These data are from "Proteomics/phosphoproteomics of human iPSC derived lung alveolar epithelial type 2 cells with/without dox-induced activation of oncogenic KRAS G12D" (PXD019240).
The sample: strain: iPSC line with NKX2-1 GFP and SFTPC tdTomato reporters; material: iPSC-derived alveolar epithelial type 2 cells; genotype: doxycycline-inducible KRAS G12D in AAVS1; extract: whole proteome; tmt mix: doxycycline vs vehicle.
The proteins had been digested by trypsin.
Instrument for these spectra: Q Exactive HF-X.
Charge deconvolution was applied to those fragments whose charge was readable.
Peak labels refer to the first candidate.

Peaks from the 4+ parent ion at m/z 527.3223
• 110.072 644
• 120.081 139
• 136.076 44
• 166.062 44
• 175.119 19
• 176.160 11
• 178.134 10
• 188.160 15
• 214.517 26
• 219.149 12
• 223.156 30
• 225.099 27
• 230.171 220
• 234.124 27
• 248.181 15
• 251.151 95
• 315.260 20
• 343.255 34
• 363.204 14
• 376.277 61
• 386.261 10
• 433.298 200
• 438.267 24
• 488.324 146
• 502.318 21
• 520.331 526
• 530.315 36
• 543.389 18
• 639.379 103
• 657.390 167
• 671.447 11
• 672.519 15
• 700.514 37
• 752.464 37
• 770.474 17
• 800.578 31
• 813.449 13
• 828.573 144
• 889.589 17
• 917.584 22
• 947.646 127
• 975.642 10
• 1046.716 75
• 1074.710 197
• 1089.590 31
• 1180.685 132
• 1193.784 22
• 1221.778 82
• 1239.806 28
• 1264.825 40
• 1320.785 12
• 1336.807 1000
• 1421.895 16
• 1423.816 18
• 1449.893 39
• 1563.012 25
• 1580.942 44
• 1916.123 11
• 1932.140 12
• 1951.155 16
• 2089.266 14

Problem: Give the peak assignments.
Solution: 376.277 (y1), 433.298 (y2), 520.331 (y3), 657.390 (y4), 770.474 (y5), 343.255 (b1), 700.514 (b2), 828.573 (b3), 975.642 (b4), 488.324 (b4^2), 1074.710 (b5), 1221.778 (b6), 1336.807 (b7), 1449.893 (b8), 502.318 (y3-H2O), 639.379 (y4-H2O), 752.464 (y5-H2O), 315.260 (a1), 672.519 (a2), 800.578 (a3), 947.646 (a4), 1046.716 (a5), 1193.784 (a6), 1421.895 (a8), 223.156 (int(LH-CO)), 225.099 (int(HS)), 251.151 (int(LH)), 110.072 (immonium H), 120.081 (immonium F), 230.171 (whole tag)

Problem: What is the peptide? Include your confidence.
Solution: [TMT6plex]-LK[TMT6plex]QFVFDLHSGK[TMT6plex]
How sure: 0.99

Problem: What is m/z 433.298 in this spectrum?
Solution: Identity of m/z 433.298: y2 - the last 2 residues (GK), charge 1+.

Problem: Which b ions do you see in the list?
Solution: b1, b2, b3, b4, b5, b6, b7 and b8.

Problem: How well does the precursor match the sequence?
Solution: By calculation the m/z is 527.3224, which means an error of -0.2 ppm.